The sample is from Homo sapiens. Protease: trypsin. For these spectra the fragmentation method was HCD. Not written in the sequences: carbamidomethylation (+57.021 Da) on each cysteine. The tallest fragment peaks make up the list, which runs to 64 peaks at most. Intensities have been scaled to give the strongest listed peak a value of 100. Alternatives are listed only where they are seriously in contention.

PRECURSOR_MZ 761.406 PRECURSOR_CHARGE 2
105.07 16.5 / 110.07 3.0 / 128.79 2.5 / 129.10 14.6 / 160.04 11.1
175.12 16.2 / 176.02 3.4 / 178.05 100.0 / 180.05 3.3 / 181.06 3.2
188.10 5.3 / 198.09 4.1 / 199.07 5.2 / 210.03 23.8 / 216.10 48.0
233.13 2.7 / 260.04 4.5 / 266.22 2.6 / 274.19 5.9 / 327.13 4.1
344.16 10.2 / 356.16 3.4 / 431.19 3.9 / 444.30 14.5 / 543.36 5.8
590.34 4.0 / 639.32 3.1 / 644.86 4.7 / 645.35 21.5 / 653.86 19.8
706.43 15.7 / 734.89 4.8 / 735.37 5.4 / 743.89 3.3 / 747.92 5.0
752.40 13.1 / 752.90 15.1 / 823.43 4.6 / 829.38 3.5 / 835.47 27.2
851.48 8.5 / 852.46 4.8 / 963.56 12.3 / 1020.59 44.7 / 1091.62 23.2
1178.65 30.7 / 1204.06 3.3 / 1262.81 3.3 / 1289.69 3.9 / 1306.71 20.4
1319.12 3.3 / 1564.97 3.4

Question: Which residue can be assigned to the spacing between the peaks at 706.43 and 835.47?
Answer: The gap amounts to 129.04; the matching residue is glutamate (E) at residue mass 129.04.

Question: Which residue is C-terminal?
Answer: R, arginine.

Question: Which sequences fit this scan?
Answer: SQQSAGKEYVGIVR
Confidence: very strong

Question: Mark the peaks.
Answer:
y1 175.12
a2 188.10
b2-H2O 198.09
b2-NH3 199.07
b2 216.10
y2 274.19
b3-NH3 327.13
b3 344.16
b4 431.19
y4 444.30
y5 543.36
y12-H2O++ 644.86
y12-NH3++ 645.35
y12++ 653.86
y6 706.43
p-H2O++ 752.40
p-NH3++ 752.90
y7 835.47
y8 963.56
y9 1020.59
y10 1091.62
y11 1178.65
y12-NH3 1289.69
y12 1306.71

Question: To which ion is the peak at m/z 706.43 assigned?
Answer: m/z: 706.43 | Ion: y6 | Description: the last 6 residues (YVGIVR), charge 1+

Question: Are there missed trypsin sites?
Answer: 1; cleavage was missed after K7.

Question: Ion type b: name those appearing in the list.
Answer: b2, b3 and b4.

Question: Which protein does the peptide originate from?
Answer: H/ACA ribonucleoprotein complex subunit DKC1 (DKC1, O60832), residues 145 to 158.